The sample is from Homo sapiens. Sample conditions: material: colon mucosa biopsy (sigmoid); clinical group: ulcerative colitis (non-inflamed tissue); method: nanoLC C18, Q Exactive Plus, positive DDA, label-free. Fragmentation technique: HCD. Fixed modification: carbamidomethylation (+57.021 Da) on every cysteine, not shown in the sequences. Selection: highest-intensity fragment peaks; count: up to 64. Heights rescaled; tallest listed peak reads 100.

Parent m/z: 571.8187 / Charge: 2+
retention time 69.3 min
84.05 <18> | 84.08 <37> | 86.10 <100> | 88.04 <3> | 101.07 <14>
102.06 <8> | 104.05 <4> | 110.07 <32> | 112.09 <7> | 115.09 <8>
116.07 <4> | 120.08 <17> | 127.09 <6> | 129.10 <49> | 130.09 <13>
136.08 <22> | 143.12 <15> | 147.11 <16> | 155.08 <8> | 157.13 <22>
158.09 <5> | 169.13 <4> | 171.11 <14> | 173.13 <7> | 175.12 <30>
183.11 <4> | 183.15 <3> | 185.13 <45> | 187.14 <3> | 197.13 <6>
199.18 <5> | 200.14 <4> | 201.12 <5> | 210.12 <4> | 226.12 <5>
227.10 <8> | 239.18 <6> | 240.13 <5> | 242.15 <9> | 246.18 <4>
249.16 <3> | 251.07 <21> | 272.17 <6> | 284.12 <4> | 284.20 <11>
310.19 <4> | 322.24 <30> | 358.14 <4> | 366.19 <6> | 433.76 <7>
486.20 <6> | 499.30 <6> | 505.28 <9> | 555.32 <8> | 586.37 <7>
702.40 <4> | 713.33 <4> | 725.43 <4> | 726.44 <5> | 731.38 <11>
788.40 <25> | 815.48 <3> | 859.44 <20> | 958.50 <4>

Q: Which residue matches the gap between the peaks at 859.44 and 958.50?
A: Gap: 99.06 | Match: valine (V) | Residue mass: 99.07

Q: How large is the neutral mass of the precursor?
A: The expression (m/z − 1.00728) × 2 evaluates to 1141.623 Da.

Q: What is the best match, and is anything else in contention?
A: LAVAGPEMQVK
Match probability: 99%

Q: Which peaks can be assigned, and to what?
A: 86.10 -> immonium L/I; 129.10 -> y1-H2O; 185.13 -> b2; 84.08 -> immonium K-NH3; 788.40 -> y7; 157.13 -> a2; 859.44 -> y8; 84.05 -> immonium E-H2O; 147.11 -> y1; 101.07 -> immonium Q; 130.09 -> y1-NH3; 731.38 -> y6; 284.20 -> b3; 242.15 -> int AVA; 505.28 -> y4; 102.06 -> immonium E; 366.19 -> y6²⁺; 486.20 -> int PEMQ; 226.12 -> int AGP; 358.14 -> int PEM; 284.12 -> int GPE; 958.50 -> y9; 104.05 -> immonium M; 246.18 -> y2

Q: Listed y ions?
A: y1, y2, y4, y6, y7, y8 and y9.

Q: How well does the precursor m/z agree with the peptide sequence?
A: The error is +5.5 ppm, given a calculated m/z of 571.8155.

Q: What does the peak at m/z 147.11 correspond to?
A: Peak m/z 147.11 -> y1: the last residue (K), charge 1+.

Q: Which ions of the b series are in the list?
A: b2 and b3.